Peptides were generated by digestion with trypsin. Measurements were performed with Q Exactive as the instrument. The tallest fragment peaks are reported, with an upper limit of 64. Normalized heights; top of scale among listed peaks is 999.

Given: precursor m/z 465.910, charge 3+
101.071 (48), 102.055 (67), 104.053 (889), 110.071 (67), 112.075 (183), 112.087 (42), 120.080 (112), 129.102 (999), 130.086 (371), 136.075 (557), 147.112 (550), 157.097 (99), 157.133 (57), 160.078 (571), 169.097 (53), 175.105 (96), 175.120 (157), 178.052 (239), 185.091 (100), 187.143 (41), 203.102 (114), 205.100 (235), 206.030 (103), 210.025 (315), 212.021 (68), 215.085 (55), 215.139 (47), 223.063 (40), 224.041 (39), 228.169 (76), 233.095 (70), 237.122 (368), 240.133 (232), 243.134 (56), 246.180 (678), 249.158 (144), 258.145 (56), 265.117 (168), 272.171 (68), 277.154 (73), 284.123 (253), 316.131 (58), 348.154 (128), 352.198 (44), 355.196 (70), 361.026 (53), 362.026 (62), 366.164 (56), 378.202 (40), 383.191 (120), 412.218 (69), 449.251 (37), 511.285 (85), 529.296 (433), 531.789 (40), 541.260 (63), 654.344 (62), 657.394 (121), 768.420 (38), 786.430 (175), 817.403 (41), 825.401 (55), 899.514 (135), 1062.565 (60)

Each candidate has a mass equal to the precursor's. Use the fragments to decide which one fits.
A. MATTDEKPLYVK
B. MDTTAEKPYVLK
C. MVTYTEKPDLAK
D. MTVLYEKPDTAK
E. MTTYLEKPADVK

The answer is E, MTTYLEKPADVK. Matched ions (b and y): 2 for A, 1 for B, 1 for C, 2 for D and 8 for E.

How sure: 99%
Ions assigned: 147.112 [y1], 246.180 [y2], 529.296 [y5], 657.394 [y6], 786.430 [y7], 899.514 [y8], 531.789 [y9^2], 233.095 [b2], 129.102 [y1-H2O], 130.086 [y1-NH3], 228.169 [y2-H2O], 511.285 [y5-H2O], 768.420 [y7-H2O], 215.085 [b2-H2O], 316.131 [b3-H2O], 205.100 [a2], 169.097 [internal PA], 185.091 [internal TT-H2O], 203.102 [internal TT], 215.139 [internal LE-CO], 237.122 [internal TY-CO], 240.133 [internal EK-H2O], 243.134 [internal LE], 249.158 [internal YL-CO], 258.145 [internal EK], 265.117 [internal TY], 277.154 [internal YL], 284.123 [internal PAD], 348.154 [internal TTY-H2O], 355.196 [internal EKP], 366.164 [internal TTY], 378.202 [internal TYL], 383.191 [internal PADV], 412.218 [internal KPAD], 102.055 [E immonium], 104.053 [M immonium], 136.075 [Y immonium]